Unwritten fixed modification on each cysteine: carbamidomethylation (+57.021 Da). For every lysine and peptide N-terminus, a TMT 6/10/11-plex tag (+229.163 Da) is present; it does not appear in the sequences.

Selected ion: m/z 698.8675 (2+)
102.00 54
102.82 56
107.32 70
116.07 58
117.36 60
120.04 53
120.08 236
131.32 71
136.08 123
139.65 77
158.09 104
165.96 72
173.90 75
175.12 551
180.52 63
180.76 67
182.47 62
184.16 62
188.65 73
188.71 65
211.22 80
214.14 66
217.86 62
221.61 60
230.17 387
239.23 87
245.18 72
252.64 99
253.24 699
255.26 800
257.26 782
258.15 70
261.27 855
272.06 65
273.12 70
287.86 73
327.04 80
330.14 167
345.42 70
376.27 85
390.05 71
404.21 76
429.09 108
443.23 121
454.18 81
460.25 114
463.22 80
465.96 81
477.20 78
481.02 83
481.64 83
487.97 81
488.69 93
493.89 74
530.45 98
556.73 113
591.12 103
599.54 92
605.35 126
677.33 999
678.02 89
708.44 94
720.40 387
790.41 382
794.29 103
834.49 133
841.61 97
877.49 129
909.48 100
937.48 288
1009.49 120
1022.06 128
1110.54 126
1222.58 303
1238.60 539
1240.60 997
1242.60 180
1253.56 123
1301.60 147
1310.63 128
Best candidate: GTSSDLFLGDR
Conf.: 99%
Monoisotopic mass: 1395.7197 Da
Error: +0.5 ppm
Matched intensity: 30%
Backbone bonds with an ion: 6 of 10
Neutral mass: 1395.720 Da
Annotated peaks: 175.12 is y1; 460.25 is y4; 720.40 is y6; 1009.49 is y9; 1110.54 is y10; 677.33 is b5; 790.41 is b6; 937.48 is b7; 158.09 is y1-NH3; 273.12 is y2-NH3; 330.14 is y3-NH3; 443.23 is y4-NH3; 909.48 is a7; 463.22 is SDLF internal; 120.08 is Imm-F; 230.17 is tag ion

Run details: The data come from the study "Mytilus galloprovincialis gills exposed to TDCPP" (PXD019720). In terms of species, the sample is from Mytilus galloprovincialis. The sample: run type: fraction series; material: gills; mixed conditions: control, solvent control (acetone) and TDCPP 10 µg/L at 7 and 28 days; extract: high pH reversed-phase peptide fraction; fraction: fraction 3. The sample was digested using trypsin. Which instrument? LTQ Orbitrap Elite.